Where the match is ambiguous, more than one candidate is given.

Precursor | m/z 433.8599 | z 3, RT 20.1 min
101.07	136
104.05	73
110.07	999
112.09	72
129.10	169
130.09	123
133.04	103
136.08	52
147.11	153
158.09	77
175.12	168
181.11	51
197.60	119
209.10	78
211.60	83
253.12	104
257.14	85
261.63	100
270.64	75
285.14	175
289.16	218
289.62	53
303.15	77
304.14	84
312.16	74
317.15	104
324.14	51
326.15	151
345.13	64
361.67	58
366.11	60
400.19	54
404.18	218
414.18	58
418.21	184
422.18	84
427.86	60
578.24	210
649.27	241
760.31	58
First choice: HFHTQAC[Carbamidomethyl]EGGR, probability 0.99
Modifications: carbamidomethylation on C7
Elemental formula: C53H78N20O17S
Calculated monoisotopic mass: 1298.5575 Da
Precursor error: +0.3 ppm
Share of listed intensity explained: 70%
Backbone bonds with an ion: 7 of 10
Protein match: Single-minded homolog 1 (SIM1, P81133)
Protein positions: 461-471
Observed mass: 1298.558 Da
Fragment annotation:
y1: 175.12
y3: 289.16
y4: 418.21
y5: 578.24
y5^2: 289.62
y6: 649.27
b2: 285.14
b3^2: 211.60
b5^2: 326.15
b6^2: 361.67
y1-NH3: 158.09
y4-H2O: 400.19
y7-NH3: 760.31
b3-H2O: 404.18
b4-H2O^2: 253.12
b5-H2O^2: 317.15
a2: 257.14
precursor-H2O^3: 427.86
Q immonium: 101.07
H immonium: 110.07
R-NH3 immonium: 112.09
C(cam) immonium: 133.04

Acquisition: Species: Homo sapiens. Recorded for this sample: material: cells; extract: HLA class I bound peptides (immunoprecipitation); fraction: SCX fraction 3. Peptide fragmentation: HCD.